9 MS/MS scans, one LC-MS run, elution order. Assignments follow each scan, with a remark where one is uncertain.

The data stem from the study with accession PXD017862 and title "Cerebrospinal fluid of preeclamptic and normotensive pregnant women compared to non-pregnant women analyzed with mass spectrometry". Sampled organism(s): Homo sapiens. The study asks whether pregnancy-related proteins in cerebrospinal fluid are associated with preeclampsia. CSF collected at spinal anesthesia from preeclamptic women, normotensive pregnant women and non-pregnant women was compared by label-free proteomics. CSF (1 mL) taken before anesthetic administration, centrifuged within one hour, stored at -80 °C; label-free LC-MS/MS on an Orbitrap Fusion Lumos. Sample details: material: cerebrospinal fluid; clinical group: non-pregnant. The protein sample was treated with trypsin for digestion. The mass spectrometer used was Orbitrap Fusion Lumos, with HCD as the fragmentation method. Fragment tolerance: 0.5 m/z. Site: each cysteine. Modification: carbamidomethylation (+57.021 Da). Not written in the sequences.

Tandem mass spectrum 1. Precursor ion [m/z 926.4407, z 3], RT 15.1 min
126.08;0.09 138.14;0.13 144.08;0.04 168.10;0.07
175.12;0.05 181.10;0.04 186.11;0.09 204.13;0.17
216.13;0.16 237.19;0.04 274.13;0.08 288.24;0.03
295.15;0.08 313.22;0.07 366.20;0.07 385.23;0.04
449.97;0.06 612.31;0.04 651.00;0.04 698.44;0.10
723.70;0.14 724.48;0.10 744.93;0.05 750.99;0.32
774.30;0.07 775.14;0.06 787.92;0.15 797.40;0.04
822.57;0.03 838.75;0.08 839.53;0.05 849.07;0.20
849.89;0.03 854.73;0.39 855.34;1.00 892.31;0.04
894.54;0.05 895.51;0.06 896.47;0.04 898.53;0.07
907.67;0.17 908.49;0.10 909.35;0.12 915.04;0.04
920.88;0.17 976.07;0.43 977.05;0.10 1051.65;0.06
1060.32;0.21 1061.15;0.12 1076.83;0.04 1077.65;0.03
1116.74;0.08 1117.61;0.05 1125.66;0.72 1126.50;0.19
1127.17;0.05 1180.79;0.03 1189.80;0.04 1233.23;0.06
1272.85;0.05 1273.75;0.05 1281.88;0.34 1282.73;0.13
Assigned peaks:
ion	m/z
y1 +R	175.12
y2 +I	288.24
y7	898.53
y7²⁺	449.97
y13²⁺	723.70
y16²⁺ +HET	907.67
y17²⁺ +H	976.07
y20²⁺ +PSD	1125.66
y20³⁺	750.99
y21²⁺ +Q	1189.80
y22²⁺ +S	1233.23
y22³⁺	822.57
y23²⁺ +P	1281.88
y23³⁺	854.73
b2 +SQ	216.13
b3 +P	313.22
y3-NH3	385.23
y20-H2O²⁺	1116.74
b3-H2O	295.15
y23-H2O³⁺ or y23-NH3³⁺	849.07
prec-H2O³⁺	920.88
Peptide candidates:
- SQPSQPSDHHETPPAAPDRNPQ[Deamidated]NIR - 0.60
- SQPSQPSDHHETPPAAPDRN[Deamidated]PQNIR - 0.25
- SQPSQPSDHHETPPAAPDRNPQN[Deamidated]IR - 0.10
Positional isomers that this scan does not fully resolve.

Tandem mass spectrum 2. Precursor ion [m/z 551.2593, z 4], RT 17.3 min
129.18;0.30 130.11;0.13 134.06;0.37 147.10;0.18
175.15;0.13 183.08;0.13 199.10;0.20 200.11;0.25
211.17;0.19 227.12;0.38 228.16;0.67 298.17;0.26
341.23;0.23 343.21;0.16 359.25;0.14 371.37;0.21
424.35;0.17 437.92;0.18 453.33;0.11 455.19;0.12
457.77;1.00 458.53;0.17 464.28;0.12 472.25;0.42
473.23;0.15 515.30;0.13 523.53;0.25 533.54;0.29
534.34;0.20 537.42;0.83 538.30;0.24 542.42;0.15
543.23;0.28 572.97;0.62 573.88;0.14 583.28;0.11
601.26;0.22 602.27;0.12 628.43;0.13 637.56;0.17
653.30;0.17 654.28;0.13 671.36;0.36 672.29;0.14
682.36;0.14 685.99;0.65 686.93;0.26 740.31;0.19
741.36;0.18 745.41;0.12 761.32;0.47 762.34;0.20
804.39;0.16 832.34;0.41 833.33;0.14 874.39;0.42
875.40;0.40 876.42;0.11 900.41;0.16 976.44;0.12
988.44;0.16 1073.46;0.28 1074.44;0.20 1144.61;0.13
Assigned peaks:
ion	m/z
y1 +K	147.10
y3 +PV	343.21
y8	976.44
y9 +P	1073.46
y9²⁺	537.42
y10 +A	1144.61
y10²⁺	572.97
y11²⁺ +E	637.56
y12²⁺ +P	685.99
y12³⁺	457.77
y17²⁺	988.44
b2 +NL	228.16
b7	832.34
y1-H2O	129.18
y4-H2O	453.33
b2-NH3	211.17
a2	200.11
a5	543.23
a7	804.39
b7 isotope	833.33
y9 isotope	1074.44
Peptide candidates:
- NLR[Deamidated]EGTCPEAPTDECKPVK - 0.35
- N[Deamidated]LREGTCPEAPTDECKPVK - 0.35
- NLREGTCPEAPTDECKPVK picked at isotope +1 - 0.05

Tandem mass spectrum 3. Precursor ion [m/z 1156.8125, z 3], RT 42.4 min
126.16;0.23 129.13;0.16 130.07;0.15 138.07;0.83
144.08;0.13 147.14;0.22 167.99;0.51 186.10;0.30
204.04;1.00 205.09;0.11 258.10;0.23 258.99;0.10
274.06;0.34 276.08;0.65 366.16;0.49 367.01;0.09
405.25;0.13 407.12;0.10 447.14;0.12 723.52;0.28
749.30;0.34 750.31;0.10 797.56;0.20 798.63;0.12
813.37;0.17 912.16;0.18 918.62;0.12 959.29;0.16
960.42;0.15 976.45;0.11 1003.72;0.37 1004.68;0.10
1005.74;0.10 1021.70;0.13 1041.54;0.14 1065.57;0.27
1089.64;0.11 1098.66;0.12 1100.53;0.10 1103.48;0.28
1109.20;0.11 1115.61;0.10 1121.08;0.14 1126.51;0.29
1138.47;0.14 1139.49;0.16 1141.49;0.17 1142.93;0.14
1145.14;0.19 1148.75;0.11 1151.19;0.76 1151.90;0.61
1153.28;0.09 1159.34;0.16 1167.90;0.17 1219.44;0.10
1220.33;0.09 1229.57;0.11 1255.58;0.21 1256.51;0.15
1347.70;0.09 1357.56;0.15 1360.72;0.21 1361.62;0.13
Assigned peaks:
ion	m/z
y1 +K	147.14
y3 +EE	405.25
y6 +PSC	749.30
y9 +RPL	1115.61
y15²⁺	918.62
y17²⁺ +AV	1003.72
y19²⁺ +GD	1089.64
y20²⁺ +R	1167.90
y23²⁺ +YSE	1357.56
y26³⁺ +GYE	1021.70
b3 +CN[Deamidated]M	407.12
b3²⁺	204.04
b21²⁺	1255.58
b23²⁺ +PL	1360.72
y1-H2O	129.13
b4-NH3	447.14
b2-H2O or y2-H2O	258.10
y2 or b2	276.08
y8 or y16-H2O²⁺	959.29
prec-H2O³⁺	1151.19
y6 isotope	750.31
Peptide candidates:
- CN[Deamidated]MGYEYSERGDAVCTESGWRPLPSCEEK - 0.40

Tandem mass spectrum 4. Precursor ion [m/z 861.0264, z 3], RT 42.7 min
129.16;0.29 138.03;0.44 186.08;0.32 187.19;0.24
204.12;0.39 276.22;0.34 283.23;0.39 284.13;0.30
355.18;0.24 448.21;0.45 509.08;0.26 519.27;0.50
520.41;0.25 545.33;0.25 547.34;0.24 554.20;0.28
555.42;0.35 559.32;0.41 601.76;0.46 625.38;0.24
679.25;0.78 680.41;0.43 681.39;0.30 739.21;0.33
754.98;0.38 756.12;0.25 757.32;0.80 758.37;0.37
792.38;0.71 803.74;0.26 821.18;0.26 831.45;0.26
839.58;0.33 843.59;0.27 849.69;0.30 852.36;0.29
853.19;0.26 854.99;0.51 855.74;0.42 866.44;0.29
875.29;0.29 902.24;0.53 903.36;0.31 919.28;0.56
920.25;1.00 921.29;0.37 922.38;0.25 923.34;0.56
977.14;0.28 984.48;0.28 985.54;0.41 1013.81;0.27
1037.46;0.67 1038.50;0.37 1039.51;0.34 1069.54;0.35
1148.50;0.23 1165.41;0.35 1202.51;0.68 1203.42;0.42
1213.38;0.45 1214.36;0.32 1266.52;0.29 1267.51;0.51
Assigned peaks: none made
Peptide candidates: not identified

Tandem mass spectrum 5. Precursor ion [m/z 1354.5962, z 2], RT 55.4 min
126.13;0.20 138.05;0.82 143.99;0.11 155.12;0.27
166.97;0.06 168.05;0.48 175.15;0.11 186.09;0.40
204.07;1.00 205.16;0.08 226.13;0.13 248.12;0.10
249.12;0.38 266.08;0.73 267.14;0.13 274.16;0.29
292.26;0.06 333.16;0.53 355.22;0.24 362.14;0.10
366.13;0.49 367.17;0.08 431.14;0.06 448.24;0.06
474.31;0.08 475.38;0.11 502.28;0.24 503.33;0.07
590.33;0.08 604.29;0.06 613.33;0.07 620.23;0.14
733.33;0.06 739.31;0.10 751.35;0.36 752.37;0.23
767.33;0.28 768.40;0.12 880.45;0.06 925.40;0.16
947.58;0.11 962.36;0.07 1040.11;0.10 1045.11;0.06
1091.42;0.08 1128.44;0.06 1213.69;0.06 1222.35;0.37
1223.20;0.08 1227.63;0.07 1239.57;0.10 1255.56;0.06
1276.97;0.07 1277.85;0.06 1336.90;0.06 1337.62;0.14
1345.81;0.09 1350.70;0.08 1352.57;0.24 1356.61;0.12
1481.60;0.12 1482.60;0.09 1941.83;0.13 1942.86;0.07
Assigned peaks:
ion	m/z
y1 +R	175.15
y10	1255.56
y11 +P	1352.57
y12 +E	1481.60
y16	1941.83
y17²⁺ +F	1045.11
y20²⁺ +PQE	1222.35
b2 +HQ	266.08
b5 +PQE	620.23
b6 +F	767.33
b9 +PTY	1128.44
b10 +V	1227.63
b11 +E	1356.61
y16-H2O²⁺	962.36
y21-H2O²⁺	1276.97
b2-H2O	248.12
b2-NH3	249.12
b4-NH3	474.31
a6	739.31
prec-H2O²⁺	1345.81
b6 isotope	768.40
y12 isotope	1482.60
y16 isotope	1942.86
Peptide candidates:
- HQPQEFPTYVEPTN[Deamidated]DEICEAFR - 0.30

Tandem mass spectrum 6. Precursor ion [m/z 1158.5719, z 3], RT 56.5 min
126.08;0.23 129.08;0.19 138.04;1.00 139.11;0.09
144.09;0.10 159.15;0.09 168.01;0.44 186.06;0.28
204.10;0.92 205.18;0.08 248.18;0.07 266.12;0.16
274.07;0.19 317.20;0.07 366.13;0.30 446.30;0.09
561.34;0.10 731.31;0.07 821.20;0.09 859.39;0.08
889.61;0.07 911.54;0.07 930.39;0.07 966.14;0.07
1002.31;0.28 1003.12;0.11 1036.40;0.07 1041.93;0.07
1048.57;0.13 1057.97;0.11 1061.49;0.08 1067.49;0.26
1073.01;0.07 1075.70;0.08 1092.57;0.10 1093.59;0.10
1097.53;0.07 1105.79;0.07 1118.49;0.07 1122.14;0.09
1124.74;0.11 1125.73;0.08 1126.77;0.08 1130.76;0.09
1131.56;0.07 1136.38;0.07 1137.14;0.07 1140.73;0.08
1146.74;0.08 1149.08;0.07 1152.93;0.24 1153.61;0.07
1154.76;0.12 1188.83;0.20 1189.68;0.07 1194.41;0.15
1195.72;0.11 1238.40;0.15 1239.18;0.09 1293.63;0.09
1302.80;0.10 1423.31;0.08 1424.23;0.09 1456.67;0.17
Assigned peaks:
ion	m/z
y2 +GK	204.10
y3 +L	317.20
y4 +E	446.30
y5 +D	561.34
y7 +AV	731.31
y7²⁺	366.13
y9 +GA	859.39
y10 +A	930.39
y11 +Y	1093.59
y13 +VT	1293.63
y16²⁺ +PLH	821.20
y17²⁺ +H	889.61
y19²⁺ +PQ[Deamidated]	1002.31
y22²⁺ +DEQ	1188.83
y23²⁺ +V	1238.40
y24²⁺ +E	1302.80
y25³⁺ +Q	911.54
y26²⁺ +L	1423.31
y30³⁺	1067.49
b2 +WS	274.07
b2²⁺	138.04
b10	1097.53
b27²⁺	1456.67
y1-H2O	129.08
y2-H2O	186.06
y21-H2O²⁺	1122.14
y12 or b11-H2O	1194.41
Peptide candidates:
- WSGPLSLQEVDEQPQ[Deamidated]HPLHVTYAGAAVDELGK picked at isotope +1 - 0.55
- WSGPLSLQEVDEQ[Deamidated]PQHPLHVTYAGAAVDELGK picked at isotope +1 - 0.30

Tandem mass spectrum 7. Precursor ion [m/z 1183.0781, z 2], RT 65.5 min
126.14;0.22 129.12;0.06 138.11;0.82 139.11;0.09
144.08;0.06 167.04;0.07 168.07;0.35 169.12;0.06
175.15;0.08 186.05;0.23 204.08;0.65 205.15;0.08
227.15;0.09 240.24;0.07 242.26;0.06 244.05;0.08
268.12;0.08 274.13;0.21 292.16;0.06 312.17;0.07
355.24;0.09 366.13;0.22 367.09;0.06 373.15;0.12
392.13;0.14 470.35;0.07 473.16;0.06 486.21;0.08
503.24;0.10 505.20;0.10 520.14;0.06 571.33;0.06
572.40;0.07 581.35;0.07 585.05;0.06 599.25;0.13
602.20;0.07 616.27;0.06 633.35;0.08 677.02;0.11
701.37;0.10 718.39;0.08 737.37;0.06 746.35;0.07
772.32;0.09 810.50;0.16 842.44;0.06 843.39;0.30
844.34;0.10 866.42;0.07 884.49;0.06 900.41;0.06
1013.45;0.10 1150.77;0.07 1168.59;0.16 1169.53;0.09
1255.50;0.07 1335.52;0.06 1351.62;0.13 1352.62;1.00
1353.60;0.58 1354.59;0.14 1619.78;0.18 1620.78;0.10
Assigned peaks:
ion	m/z
y3 +CHR[Deamidated]	473.16
y4 +E	602.20
y5 +V	701.37
y6 +A	772.32
y10	1168.59
y11 +S	1255.50
y12 +P	1352.62
y12²⁺	677.02
y15 +PGI	1619.78
y15²⁺	810.50
b2 +LL	227.15
b3 +Q	355.24
b4 +D	470.35
b5 +E	599.25
b6 +F	746.35
b8 +PG	900.41
b9 +I	1013.45
y12-NH3	1335.52
b5-H2O	581.35
a5	571.33
a6	718.39
y7 or b7	843.39
y10 isotope	1169.53
y12 isotope	1353.60
y15 isotope	1620.78
Peptide candidates:
- LLQDEFPGIPSPLDAAVECHR[Deamidated] - 0.45

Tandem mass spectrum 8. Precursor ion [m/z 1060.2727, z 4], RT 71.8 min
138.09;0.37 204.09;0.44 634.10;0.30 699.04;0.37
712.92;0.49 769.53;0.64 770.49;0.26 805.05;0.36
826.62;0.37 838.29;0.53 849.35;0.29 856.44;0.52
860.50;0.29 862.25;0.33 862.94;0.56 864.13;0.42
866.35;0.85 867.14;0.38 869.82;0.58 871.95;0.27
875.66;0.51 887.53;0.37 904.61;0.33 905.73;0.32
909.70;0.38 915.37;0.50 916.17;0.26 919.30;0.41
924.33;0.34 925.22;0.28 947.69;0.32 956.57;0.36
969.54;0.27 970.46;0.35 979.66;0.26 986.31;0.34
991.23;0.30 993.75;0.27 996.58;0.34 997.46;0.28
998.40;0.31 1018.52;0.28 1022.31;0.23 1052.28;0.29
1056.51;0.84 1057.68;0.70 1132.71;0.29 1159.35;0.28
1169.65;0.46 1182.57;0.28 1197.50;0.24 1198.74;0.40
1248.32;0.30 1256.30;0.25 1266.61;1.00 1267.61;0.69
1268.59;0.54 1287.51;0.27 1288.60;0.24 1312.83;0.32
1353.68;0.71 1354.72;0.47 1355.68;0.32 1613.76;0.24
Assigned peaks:
ion	m/z
y8	856.44
y9 +I	969.54
y10 +S	1056.51
y11 +L	1169.65
y12 +P	1266.61
y12²⁺	634.10
y13 +S	1353.68
y15 +FL	1613.76
b8	849.35
b9 +F	996.58
b11 +YQ	1287.51
b12²⁺ +H	712.92
b14²⁺ +LA	805.05
b17²⁺ +DSK	970.46
b22²⁺	1256.30
b23²⁺ +I	1312.83
b23³⁺	875.66
b26³⁺ +FLS	991.23
b20-H2O²⁺	1132.71
y7 or b13²⁺	769.53
y10 isotope	1057.68
y12 isotope	1267.61
b11 isotope	1288.60
y13 isotope	1354.72
Peptide candidates:
- ANSRFATTFYQHLADSKNDNDNIFLSPLSISTAFAMTK picked at isotope +1 - 0.95
Calculated monoisotopic mass: 4236.0586 Da

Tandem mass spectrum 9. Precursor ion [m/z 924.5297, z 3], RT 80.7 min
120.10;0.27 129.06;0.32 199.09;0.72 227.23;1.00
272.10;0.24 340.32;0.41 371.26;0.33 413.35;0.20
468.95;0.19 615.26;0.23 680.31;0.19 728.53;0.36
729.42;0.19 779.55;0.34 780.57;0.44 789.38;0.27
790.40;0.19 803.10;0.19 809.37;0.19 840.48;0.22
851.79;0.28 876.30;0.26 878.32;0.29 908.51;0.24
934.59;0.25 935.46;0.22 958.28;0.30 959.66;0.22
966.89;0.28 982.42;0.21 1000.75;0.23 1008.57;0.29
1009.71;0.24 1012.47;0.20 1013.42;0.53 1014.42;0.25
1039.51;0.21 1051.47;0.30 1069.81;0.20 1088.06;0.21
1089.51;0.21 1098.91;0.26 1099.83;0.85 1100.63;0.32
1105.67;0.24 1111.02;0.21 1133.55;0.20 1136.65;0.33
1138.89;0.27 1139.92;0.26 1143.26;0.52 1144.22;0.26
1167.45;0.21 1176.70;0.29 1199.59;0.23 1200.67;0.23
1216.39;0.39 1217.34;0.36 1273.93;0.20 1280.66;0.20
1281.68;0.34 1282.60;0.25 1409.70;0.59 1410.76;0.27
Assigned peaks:
ion	m/z
y2 +PR	272.10
y3 +V	371.26
y5 +Q[Deamidated]D	615.26
y6 +L	728.53
y9 +GVQ[Deamidated]	1013.42
y11 +SV	1199.59
y13 +PL	1409.70
y20²⁺	1051.47
y21²⁺ +P	1099.83
y22²⁺ +S	1143.26
y23²⁺ +F	1216.39
b2 +LL	227.23
b3 +L	340.32
a2	199.09
y17²⁺ or b18²⁺	908.51
y18²⁺ or b19²⁺	958.28
immonium F	120.10
y6 isotope	729.42
y9 isotope	1014.42
y13 isotope	1410.76
Peptide candidates:
- LLLFSPSVVHLGVPLSVGVQ[Deamidated]LQ[Deamidated]DVPR - 0.90
Calculated monoisotopic mass: 2770.5633 Da